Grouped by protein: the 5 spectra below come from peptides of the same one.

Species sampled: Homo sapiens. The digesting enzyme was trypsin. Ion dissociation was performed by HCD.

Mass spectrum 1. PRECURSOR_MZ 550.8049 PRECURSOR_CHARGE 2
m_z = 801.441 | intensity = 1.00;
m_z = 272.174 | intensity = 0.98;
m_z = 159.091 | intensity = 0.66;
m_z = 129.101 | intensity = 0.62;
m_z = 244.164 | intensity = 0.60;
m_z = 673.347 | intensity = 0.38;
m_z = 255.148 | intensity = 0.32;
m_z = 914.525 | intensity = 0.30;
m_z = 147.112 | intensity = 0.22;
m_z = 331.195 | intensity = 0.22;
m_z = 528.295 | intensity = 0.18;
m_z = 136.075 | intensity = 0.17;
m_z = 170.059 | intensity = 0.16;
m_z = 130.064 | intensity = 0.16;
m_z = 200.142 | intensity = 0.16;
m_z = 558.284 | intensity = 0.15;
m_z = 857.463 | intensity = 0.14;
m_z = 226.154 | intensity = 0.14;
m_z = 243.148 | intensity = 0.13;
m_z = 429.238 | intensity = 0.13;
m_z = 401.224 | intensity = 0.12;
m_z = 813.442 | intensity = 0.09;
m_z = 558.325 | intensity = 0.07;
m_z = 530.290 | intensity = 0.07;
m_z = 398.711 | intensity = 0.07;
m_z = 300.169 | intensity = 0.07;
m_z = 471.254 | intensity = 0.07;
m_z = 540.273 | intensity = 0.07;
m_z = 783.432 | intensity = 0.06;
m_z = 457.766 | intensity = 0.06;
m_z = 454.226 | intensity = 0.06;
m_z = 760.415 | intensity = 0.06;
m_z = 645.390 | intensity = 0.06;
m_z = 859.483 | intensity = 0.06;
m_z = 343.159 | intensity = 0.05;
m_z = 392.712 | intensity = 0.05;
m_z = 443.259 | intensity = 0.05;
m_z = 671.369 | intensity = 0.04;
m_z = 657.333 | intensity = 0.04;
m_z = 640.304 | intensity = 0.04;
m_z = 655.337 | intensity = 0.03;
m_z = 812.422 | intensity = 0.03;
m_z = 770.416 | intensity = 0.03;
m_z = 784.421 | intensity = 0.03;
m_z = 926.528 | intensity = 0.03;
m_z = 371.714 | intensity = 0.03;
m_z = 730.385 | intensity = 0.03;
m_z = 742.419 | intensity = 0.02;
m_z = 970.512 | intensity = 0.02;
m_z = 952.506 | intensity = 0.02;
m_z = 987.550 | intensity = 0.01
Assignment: WIKDNISPK 99%
Assignments: 147.112 y_1; 244.164 y_2; 331.195 y_3; 558.325 y_5; 673.347 y_6; 801.441 y_7; 401.224 y_7^2; 914.525 y_8; 457.766 y_8^2; 300.169 b_2; 657.333 b_5; 770.416 b_6; 129.101 y_1-18; 226.154 y_2-18; 655.337 y_6-18; 783.432 y_7-18; 784.421 y_7-17; 392.712 y_7-17^2; 640.304 b_5-17; 272.174 a_2; 742.419 a_6; 343.159 int. DNI; 471.254 int. IKDN; 159.091 immonium W

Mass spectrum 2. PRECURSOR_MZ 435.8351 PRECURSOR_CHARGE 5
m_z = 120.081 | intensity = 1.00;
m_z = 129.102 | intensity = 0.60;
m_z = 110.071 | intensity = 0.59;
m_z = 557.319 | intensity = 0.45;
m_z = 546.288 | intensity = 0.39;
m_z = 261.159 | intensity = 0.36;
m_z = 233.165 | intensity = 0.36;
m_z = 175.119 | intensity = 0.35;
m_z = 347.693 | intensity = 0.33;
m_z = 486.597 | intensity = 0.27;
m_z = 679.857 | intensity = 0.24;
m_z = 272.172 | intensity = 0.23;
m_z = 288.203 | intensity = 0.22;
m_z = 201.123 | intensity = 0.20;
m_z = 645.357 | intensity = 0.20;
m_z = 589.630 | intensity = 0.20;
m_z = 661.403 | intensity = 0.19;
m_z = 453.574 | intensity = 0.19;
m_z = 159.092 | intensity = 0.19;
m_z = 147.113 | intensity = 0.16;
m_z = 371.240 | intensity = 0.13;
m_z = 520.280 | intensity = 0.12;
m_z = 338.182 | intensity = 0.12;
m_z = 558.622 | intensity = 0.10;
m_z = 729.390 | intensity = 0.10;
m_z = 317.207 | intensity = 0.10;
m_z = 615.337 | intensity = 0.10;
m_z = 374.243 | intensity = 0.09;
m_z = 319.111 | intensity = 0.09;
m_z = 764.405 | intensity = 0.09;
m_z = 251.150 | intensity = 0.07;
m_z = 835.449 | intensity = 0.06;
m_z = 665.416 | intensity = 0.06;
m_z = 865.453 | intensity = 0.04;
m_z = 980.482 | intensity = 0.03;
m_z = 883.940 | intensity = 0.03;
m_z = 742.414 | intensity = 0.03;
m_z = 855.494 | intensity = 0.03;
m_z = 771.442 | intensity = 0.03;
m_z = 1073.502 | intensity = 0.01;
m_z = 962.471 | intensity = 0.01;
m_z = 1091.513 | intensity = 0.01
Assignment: FLLQDTVELREHHWVPR 99%
Assignments: 175.119 y_1; 272.172 y_2; 371.240 y_3; 557.319 y_4; 347.693 y_5^2; 615.337 y_9^2; 679.857 y_10^2; 453.574 y_10^3; 729.390 y_11^2; 486.597 y_11^3; 520.280 y_12^3; 558.622 y_13^3; 261.159 b_2; 374.243 b_3; 233.165 a_2; 201.123 int. TV; 110.071 immonium H; 120.081 immonium F; 159.092 immonium W

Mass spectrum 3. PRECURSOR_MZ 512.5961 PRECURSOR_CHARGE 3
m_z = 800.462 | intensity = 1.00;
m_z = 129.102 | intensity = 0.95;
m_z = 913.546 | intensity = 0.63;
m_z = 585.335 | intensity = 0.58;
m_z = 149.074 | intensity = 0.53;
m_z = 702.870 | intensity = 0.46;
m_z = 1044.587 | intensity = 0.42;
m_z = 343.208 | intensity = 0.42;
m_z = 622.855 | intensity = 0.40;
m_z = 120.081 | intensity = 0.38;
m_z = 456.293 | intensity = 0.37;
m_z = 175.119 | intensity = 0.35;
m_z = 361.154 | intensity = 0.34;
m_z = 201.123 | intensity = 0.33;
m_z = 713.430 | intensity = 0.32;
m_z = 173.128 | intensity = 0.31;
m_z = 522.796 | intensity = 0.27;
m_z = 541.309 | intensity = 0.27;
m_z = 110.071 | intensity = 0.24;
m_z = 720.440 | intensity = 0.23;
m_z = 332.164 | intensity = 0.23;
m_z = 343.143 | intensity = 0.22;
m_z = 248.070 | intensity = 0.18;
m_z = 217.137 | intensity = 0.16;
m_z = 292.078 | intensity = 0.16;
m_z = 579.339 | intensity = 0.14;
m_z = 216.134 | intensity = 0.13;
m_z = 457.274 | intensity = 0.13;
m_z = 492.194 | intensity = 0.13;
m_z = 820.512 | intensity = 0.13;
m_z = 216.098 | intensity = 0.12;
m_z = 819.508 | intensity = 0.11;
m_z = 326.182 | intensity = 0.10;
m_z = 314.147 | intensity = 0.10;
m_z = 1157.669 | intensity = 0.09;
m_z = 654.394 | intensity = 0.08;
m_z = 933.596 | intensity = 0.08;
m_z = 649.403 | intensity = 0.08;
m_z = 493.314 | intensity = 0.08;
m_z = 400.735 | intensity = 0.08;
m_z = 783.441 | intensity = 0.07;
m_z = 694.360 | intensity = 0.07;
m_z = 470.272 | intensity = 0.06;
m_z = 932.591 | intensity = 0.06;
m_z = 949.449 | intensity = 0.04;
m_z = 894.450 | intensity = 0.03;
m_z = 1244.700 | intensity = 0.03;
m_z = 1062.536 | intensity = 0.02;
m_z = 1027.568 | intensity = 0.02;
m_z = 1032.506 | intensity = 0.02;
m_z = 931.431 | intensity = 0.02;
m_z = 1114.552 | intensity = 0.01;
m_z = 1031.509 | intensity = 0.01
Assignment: MC(+57.02)SLMLSKELPAR 99%
Assignments: 175.119 y_1; 343.208 y_3; 456.293 y_4; 585.335 y_5; 713.430 y_6; 800.462 y_7; 400.735 y_7^2; 913.546 y_8; 457.274 y_8^2; 1044.587 y_9; 522.796 y_9^2; 1157.669 y_10; 579.339 y_10^2; 1244.700 y_11; 622.855 y_11^2; 702.870 y_12^2; 292.078 b_2; 492.194 b_4; 326.182 y_3-17; 783.441 y_7-17; 1027.568 y_9-17; 694.360 y_12-17^2; 173.128 int. SL-28; 201.123 int. SL; 216.134 int. SK; 248.070 int. C(+57.02)S; 332.164 int. SLM; 343.143 int. C(+57.02)SL-18; 361.154 int. C(+57.02)SL

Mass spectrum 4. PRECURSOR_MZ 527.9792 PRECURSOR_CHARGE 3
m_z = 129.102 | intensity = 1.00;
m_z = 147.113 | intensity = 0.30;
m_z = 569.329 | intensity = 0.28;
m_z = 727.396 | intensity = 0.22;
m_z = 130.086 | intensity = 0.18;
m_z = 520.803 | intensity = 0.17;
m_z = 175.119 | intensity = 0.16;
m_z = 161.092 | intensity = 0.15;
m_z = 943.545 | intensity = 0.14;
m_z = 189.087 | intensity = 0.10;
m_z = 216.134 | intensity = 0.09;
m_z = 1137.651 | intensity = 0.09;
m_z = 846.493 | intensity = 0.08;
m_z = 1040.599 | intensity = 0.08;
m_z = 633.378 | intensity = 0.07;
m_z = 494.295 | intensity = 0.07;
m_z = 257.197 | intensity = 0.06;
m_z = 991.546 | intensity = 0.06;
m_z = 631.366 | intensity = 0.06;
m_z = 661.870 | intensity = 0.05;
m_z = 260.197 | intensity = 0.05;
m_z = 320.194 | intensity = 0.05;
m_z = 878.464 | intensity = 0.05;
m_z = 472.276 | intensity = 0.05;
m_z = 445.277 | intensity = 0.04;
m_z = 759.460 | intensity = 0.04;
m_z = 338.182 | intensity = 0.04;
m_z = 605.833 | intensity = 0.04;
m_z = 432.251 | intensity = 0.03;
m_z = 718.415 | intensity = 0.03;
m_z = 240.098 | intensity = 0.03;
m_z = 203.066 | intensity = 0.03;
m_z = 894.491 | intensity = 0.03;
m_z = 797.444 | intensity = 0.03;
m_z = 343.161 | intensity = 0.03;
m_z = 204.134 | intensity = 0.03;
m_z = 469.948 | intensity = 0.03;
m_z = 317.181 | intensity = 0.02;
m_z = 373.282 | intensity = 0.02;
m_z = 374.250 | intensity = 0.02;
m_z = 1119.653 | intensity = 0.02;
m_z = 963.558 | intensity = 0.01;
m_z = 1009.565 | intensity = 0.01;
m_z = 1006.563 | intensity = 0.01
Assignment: TSKKPPPSKEELLK 99%
Assignments: 147.113 y_1; 260.197 y_2; 373.282 y_3; 631.366 y_5; 759.460 y_6; 846.493 y_7; 943.545 y_8; 472.276 y_8^2; 1040.599 y_9; 520.803 y_9^2; 1137.651 y_10; 569.329 y_10^2; 633.378 y_11^2; 494.295 y_13^3; 189.087 b_2; 317.181 b_3; 445.277 b_4; 320.194 b_6^2; 661.870 b_12^2; 718.415 b_13^2; 129.102 y_1-18; 130.086 y_1-17; 161.092 a_2; 216.134 int. SK; 257.197 int. KK

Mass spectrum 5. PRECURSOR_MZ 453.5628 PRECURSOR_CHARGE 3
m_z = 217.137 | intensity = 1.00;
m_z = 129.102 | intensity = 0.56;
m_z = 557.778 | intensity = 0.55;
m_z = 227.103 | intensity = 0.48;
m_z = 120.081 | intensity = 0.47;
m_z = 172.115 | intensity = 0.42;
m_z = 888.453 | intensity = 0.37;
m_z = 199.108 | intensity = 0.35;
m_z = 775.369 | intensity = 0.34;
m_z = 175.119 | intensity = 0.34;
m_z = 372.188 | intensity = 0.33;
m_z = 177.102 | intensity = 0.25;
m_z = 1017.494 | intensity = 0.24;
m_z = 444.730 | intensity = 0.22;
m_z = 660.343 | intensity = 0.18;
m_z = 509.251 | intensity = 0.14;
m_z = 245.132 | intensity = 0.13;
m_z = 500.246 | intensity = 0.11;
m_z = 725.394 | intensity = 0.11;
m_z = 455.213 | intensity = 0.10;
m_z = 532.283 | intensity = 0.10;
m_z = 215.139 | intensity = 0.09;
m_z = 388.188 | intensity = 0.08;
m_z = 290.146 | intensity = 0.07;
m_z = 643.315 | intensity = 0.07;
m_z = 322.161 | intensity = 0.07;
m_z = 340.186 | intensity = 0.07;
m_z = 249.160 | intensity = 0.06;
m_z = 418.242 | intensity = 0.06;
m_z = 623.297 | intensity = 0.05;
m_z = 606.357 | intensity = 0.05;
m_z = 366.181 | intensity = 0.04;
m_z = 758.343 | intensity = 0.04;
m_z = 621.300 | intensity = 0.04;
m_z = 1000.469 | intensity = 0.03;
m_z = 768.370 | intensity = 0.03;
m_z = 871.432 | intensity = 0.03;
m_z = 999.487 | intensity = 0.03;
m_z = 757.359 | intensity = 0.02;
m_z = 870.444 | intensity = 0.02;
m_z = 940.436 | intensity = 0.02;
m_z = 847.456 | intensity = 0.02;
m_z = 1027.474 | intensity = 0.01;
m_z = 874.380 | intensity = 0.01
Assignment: MLPEIDQNKDR 99%
Assignments: 175.119 y_1; 290.146 y_2; 418.242 y_3; 532.283 y_4; 660.343 y_5; 775.369 y_6; 388.188 y_6^2; 888.453 y_7; 444.730 y_7^2; 1017.494 y_8; 509.251 y_8^2; 557.778 y_9^2; 372.188 y_9^3; 245.132 b_2; 643.315 y_5-17; 322.161 y_5-17^2; 757.359 y_6-18; 758.343 y_6-17; 870.444 y_7-18; 871.432 y_7-17; 999.487 y_8-18; 1000.469 y_8-17; 500.246 y_8-18^2; 217.137 a_2; 199.108 int. PE-28; 227.103 int. PE; 340.186 int. LPE; 455.213 int. PEID

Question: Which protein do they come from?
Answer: Eukaryotic translation initiation factor 4 gamma 2 (EIF4G2, P78344).

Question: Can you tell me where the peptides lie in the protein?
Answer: MCSLMLSKELPAR (281-293), FLLQDTVELREHHWVPR (296-312), TSKKPPPSKEELLK (533-546), MLPEIDQNKDR (704-714), WIKDNISPK (753-761).

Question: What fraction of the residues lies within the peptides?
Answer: 64 of 907 residues; coverage 7%.